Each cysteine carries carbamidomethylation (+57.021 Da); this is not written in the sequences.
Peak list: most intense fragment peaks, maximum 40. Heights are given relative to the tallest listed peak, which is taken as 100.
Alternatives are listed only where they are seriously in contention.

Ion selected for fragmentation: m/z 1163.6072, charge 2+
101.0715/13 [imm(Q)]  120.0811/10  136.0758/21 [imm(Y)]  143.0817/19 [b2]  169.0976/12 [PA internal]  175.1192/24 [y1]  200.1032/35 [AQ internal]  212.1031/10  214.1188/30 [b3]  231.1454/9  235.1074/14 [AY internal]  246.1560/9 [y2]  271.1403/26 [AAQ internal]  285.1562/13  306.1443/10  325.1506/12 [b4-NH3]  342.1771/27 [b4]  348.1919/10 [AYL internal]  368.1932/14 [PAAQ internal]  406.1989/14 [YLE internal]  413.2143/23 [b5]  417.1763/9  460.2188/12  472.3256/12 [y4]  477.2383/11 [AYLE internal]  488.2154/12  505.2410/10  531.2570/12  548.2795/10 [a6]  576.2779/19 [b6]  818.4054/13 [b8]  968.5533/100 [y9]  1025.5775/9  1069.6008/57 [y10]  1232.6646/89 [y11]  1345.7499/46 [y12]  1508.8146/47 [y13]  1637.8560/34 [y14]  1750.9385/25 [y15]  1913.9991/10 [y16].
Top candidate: AAAQAYLEYLYTPAAQEIIAR, 0.99
Mass error: -0.3 ppm
Explained intensity: 87%
Bonds covered: 14 of 20
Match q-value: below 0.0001
Protein match: Sulfate-binding protein (sbp, A0ABR4R9Y7)
Taxon: Bordetella bronchiseptica
Neutral mass: 2325.200 Da
Order not fixed by the main ion series: P13-E17

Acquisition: Origin (species): Bordetella bronchiseptica. Recorded for this sample: material: cells; medium: Stainer-Scholte medium. The protease here was trypsin. Instrument of acquisition: Q Exactive.